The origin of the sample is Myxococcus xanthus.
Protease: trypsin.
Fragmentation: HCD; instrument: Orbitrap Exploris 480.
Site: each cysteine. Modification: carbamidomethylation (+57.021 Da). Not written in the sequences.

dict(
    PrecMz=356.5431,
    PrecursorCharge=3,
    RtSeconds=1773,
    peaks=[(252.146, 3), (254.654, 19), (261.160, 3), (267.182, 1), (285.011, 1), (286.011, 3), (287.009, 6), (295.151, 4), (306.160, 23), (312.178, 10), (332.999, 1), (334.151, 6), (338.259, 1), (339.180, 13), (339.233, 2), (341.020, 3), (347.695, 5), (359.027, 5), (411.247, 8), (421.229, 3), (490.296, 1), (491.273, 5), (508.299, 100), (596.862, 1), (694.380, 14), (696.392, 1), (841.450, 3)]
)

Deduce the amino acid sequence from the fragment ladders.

With a charge of 3+, the precursor at m/z 356.5431 amounts to 1066.607 Da as a neutral molecule.

y series, reading in from the C-terminus, initial value water plus a proton (19.018):
y2 312.178: +293.160 = possibly H + R
y3 411.247: +99.069 = V
y4 508.299: +97.052 = P
y5 694.380: +186.081 = W
y6 841.450: +147.070 = F
Whole peptide (MH+) minus the last y ion: 226.16 = a mass that would fit L/I + L/I

What the steps support is <226.16>FWPV<293.160>; they leave the rest open.

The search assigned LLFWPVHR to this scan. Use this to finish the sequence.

226.16 = LL (calculated 226.168)
293.160 = HR (calculated 293.160)
Peptide mass: 1066.608 Da (calculated).

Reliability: 99%
Fragment annotation: 508.299 = y4; 254.654 = y4^2; 694.380 = y5; 339.180 = y5-NH3^2; 312.178 = y2; 411.247 = y3; 347.695 = y5^2; 491.273 = y4-NH3; 295.151 = y2-NH3; 261.160 = internal LF; 421.229 = y6^2; 841.450 = y6